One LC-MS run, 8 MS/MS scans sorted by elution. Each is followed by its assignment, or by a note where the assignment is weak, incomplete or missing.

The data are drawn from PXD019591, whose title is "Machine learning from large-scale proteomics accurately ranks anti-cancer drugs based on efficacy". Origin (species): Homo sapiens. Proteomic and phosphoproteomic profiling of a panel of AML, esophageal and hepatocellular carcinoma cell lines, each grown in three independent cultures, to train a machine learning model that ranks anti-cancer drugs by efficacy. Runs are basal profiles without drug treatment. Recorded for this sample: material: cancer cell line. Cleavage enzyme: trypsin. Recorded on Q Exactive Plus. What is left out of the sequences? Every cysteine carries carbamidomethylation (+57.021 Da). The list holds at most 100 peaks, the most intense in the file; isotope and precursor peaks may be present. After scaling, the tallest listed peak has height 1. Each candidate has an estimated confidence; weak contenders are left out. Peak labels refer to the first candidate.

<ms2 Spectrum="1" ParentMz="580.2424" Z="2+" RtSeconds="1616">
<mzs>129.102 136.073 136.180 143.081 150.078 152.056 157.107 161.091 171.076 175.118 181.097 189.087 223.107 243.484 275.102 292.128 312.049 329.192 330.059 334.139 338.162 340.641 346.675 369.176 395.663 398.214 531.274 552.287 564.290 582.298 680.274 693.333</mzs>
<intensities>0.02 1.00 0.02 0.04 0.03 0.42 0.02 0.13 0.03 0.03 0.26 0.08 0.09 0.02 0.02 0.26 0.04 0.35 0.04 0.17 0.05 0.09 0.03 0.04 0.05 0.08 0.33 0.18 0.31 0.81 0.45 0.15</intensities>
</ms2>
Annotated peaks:
  157.107 y1-H2O
  161.091 a2
  171.076 b2-H2O
  175.118 y1
  189.087 b2
  292.128 internal-YQ
  329.192 y3
  334.139 b3-H2O
  340.641 y6^2
  395.663 y7-H2O^2
  398.214 y4-H3PO4
  582.298 y6-H3PO4
  680.274 y6
Sequence: TSYQPSS(+79.97)PGR [probable, 95%]
Molecular formula: C45H71N14O20P | Calculated monoisotopic mass: 1158.4707 Da | Source protein: Tripartite motif-containing protein 29 (TRIM29, Q14134)

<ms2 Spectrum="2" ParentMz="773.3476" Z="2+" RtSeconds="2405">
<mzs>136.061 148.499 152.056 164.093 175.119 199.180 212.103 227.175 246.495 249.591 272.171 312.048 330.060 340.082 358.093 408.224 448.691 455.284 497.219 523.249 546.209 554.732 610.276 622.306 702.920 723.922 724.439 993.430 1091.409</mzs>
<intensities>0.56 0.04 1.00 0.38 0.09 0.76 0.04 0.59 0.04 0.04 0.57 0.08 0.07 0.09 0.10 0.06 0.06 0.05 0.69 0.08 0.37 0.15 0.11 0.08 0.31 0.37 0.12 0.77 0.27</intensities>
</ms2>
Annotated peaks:
  175.119 y1
  199.180 a2
  212.103 internal-PN
  227.175 b2
  272.171 y2
  448.691 y8-H3PO4^2
  455.284 b4
  497.219 y9-H3PO4^2
  546.209 y9^2
  554.732 y10-H3PO4^2
  622.306 y6-H3PO4
  993.430 y9-H3PO4
  1091.409 y9
Sequence: LLIDPNCSGHS(+79.97)PR [probable, 90%]; alternatively LLIDPNCS(+79.97)GHSPR [outside chance, 10%]
Localization is not certain.
Molecular formula: C61H101N20O23PS | Calculated monoisotopic mass: 1544.6807 Da | Source protein: Microprocessor complex subunit DGCR8 (DGCR8, Q8WYQ5)

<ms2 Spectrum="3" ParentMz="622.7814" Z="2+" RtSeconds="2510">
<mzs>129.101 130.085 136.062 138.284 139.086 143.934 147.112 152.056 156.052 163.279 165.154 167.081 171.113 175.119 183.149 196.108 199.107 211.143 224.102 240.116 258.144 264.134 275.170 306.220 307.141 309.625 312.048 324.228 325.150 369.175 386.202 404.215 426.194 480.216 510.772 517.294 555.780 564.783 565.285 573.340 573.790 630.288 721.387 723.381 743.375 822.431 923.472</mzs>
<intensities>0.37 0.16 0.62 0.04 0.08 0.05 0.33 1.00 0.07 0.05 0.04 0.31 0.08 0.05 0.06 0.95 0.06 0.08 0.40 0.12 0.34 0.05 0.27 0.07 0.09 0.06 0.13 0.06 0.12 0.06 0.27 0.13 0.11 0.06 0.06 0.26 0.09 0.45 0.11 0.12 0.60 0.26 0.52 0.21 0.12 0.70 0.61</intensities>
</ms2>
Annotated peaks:
  129.101 y1-H2O
  130.085 y1-NH3
  147.112 y1
  171.113 internal-PT-CO
  199.107 internal-PT
  224.102 b3-H3PO4
  258.144 y2-NH3
  275.170 y2
  325.150 b4-H3PO4
  386.202 y3-H2O
  404.215 y3
  426.194 b5-H3PO4
  510.772 y9^2
  517.294 y4
  573.790 prec-H3PO4^2
  630.288 b7-H3PO4
  721.387 y6
  743.375 b8-H3PO4
  822.431 y7
  923.472 y8
Sequence: GS(+79.97)PTTGFIEQK [secure, 99%]
Molecular formula: C51H82N13O21P | Calculated monoisotopic mass: 1243.5486 Da | Source protein: Protein FAM83H (FAM83H, Q6ZRV2)

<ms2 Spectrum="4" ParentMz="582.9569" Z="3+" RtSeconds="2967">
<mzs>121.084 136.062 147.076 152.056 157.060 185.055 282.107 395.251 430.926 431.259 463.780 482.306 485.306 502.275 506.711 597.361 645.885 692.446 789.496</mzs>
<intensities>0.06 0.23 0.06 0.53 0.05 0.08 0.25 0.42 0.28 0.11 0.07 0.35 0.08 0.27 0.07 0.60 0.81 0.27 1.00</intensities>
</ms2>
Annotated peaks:
  157.060 b2-H3PO4
  395.251 y7^2
  463.780 y8^2
  482.306 y4
  502.275 internal-PPAVH
  597.361 y11^2
  645.885 y12^2
  692.446 y6
  789.496 y7
Sequence: SS(+79.97)SDPPAVHPPLPPLR [uncertain, 45%]; alternatively S(+79.97)SSDPPAVHPPLPPLR [outside chance, 35%]; alternatively SSS(+79.97)DPPAVHPPLPPLR [outside chance, 10%]
Localization is not certain.
Source protein: Arf-GAP with SH3 domain, ANK repeat and PH domain-containing protein 2 (ASAP2, O43150)

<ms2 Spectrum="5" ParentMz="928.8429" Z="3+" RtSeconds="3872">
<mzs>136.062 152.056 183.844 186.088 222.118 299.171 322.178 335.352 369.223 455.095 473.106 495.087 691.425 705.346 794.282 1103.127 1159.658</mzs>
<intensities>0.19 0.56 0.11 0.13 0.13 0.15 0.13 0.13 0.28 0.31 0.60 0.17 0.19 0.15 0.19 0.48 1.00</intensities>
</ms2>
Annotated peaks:
  186.088 b2
  299.171 b3
  369.223 y3
  691.425 y6
  1159.658 y11
Sequence: NAISLPVIGGPQALT(+79.97)LPTAQAPPKPPR [outside chance, 35%]; alternatively NAIS(+79.97)LPVIGGPQALTLPTAQAPPKPPR [outside chance, 20%]
Localization is not certain.

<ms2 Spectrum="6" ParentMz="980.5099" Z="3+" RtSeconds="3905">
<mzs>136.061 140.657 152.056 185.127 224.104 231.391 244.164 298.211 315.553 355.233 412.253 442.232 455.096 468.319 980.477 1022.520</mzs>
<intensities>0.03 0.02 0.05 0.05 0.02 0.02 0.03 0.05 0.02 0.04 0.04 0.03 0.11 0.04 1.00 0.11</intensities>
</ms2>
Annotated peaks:
  185.127 b2
  244.164 y2
  298.211 b3
  355.233 internal-ALLG
  412.253 y4
  468.319 b5
Sequence: LALLGLAQPSEKPSSPS(+79.97)PDLPFTTPAPK [outside chance, 20%]; alternatively LALLGLAQPSEKPSS(+79.97)PSPDLPFTTPAPK [outside chance, 15%]; alternatively LALLGLAQPSEKPSSPSPDLPFTT(+79.97)PAPK [outside chance, 5%]; alternatively LALLGLAQPSEKPS(+79.97)SPSPDLPFTTPAPK [outside chance, 5%]
Localization is not certain.

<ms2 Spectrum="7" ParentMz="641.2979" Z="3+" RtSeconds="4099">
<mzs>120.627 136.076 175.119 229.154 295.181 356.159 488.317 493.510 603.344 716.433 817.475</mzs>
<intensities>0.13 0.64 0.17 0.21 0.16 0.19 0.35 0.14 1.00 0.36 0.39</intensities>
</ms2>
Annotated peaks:
  136.076 imm. Y
  175.119 y1
  488.317 y4
  603.344 y5
  716.433 y6
  817.475 y7
Sequence: TS(+79.97)SIADEGTYTLDSILR [outside chance, 30%]; alternatively TSS(+79.97)IADEGTYTLDSILR [outside chance, 25%]; alternatively T(+79.97)SSIADEGTYTLDSILR [outside chance, 20%]; alternatively TSSIADEGT(+79.97)YTLDSILR [outside chance, 10%]
Localization is not certain.
Source protein: Unconventional myosin-Va (MYO5A, Q9Y4I1)

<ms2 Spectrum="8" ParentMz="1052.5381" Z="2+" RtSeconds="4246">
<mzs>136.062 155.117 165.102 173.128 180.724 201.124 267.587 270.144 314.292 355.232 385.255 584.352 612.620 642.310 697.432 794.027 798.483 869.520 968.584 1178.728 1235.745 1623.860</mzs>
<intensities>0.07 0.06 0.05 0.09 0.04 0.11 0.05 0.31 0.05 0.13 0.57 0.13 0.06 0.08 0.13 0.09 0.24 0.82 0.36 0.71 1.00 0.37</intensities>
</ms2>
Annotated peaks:
  173.128 a2
  201.124 b2
  270.144 b3-H3PO4
  385.255 y3
  584.352 y5
  642.310 b7-H3PO4
  697.432 y6
  798.483 y7
  869.520 y8
  968.584 y9
  1178.728 y11
  1235.745 y12
  1623.860 y16
Sequence: SIS(+79.97)LGDSEGPIVATLAQPLR [favoured, 75%]; alternatively S(+79.97)ISLGDSEGPIVATLAQPLR [outside chance, 20%]
Localization is not certain.
Source protein: WD repeat-containing protein 62 (WDR62, O43379)